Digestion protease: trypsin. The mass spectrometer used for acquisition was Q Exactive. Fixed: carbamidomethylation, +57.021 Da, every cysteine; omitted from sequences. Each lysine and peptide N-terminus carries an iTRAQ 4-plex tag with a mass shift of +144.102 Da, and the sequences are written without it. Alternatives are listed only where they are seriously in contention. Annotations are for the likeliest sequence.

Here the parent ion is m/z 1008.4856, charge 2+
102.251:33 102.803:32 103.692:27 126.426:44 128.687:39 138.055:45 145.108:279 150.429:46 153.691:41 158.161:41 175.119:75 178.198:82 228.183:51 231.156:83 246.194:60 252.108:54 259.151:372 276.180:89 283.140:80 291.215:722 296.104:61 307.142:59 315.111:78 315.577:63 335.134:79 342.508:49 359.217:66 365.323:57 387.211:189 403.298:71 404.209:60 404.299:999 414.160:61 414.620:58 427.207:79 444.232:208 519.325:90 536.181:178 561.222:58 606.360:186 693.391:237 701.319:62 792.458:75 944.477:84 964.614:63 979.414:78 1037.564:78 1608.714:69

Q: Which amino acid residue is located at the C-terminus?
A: K, lysine.

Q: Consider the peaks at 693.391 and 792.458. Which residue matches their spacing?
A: Delta = 99.067; match: valine (V) (residue mass 99.068).

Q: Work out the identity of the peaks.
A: 404.299 y2 | 291.215 y1 | 259.151 b1 | 145.108 tag ion | 693.391 y5 | 444.232 b3 | 387.211 b2 | 606.360 y4 | 536.181 PCYD internal | 519.325 y3 | 231.156 a1 | 283.140 QGP internal | 427.207 b3-NH3 | 315.111 GPC internal | 1037.564 y9 | 979.414 b7 | 792.458 y6 | 359.217 a2 | 701.319 b5

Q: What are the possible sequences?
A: {"NQGPCYDSSAVSSDIK": "99%"}

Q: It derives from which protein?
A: MLV-related proviral Env polyprotein (P10404), residues 158 to 173; it is shared, with other genes numbering 3.

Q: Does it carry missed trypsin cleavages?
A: Zero.